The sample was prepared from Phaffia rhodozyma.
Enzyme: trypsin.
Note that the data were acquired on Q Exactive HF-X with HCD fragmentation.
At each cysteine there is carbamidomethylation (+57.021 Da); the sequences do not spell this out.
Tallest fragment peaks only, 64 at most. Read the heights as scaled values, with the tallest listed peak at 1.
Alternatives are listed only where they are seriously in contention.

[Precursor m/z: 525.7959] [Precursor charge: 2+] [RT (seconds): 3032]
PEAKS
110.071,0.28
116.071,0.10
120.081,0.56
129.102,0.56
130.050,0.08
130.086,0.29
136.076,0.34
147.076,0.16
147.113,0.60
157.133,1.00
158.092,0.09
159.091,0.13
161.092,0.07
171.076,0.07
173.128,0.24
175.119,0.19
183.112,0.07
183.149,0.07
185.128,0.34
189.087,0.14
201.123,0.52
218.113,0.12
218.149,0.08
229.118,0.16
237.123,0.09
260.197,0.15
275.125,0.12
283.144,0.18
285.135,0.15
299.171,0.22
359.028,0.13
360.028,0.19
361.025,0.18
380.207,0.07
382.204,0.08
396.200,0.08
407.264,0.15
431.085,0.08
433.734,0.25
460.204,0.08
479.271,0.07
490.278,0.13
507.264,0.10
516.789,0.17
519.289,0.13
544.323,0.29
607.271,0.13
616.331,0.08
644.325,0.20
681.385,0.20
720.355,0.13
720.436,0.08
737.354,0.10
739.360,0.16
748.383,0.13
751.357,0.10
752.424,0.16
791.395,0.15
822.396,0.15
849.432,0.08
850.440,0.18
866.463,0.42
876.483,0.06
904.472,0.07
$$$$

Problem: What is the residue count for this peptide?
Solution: 9 residues.

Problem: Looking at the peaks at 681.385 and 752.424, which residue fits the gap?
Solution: With a residue mass of 71.037, alanine (A) matches the gap of 71.039.

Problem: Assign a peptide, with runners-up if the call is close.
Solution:
* ALNAHHFLK (high, 99%)

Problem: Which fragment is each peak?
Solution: 157.133 (a2), 147.113 (y1), 129.102 (y1-H2O), 120.081 (immonium F), 866.463 (y7), 185.128 (b2), 544.323 (y4), 130.086 (y1-NH3), 110.071 (immonium H), 433.734 (y7++), 299.171 (b3), 644.325 (b6), 681.385 (y5), 516.789 (parent-H2O++), 752.424 (y6), 407.264 (y3), 285.135 (int HF), 791.395 (b7), 260.197 (y2), 490.278 (y8++), 275.125 (int HH), 507.264 (b5), 849.432 (y7-NH3), 460.204 (int NAHH), 616.331 (a6), 396.200 (b7++), 479.271 (a5), 904.472 (b8), 876.483 (a8)